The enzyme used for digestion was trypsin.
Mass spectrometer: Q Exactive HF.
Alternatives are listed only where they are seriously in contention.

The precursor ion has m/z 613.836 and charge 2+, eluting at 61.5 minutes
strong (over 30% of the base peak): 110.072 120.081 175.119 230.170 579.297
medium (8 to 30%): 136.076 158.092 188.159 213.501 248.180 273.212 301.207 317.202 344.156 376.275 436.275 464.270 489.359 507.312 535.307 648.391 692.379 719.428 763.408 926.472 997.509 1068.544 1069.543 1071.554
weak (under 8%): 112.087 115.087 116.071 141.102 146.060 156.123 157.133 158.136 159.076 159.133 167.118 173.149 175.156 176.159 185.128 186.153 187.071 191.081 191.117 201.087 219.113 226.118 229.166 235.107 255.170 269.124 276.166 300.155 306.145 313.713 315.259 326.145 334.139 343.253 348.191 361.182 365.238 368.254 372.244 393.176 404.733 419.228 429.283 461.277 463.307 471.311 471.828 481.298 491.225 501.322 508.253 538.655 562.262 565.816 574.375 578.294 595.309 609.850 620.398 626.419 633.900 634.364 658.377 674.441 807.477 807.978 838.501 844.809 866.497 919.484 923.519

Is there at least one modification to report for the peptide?
Yes, it bears a TMT 6/10/11-plex tag on the N-terminus.

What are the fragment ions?
  230.170 cleaved tag
  175.119 y1
  120.081 imm. F
  535.307 b3
  648.391 b4
  719.428 b5
  301.207 b1
  136.076 imm. Y
  464.270 b2
  273.212 a1
  158.092 y1-17
  926.472 y8
  507.312 a3
  763.408 y7
  436.275 a2
  344.156 y3-17
  491.225 y4-17
  112.087 imm. R-17
  187.071 int GE
  508.253 y4
  235.107 int YA
  620.398 a4
  866.497 b6
  562.262 y5-17
  157.133 int AL-28
  219.113 int AF
  361.182 y3
  923.519 b7
  838.501 a6
  348.191 int YAL
  191.117 int AF-28
  419.228 int YALA
  185.128 int AL
  334.139 int FGE
  159.076 int GE-28

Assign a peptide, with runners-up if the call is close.
(+229.16)-AYALAFGER
Certainty: confident

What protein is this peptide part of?
Peroxisomal multifunctional enzyme type 2 (HSD17B4, A0A3Q2L8I3), residues 259 to 267.

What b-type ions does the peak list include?
b1, b2, b3, b4, b5, b6 and b7.

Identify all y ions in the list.
y1, y3, y4, y7 and y8.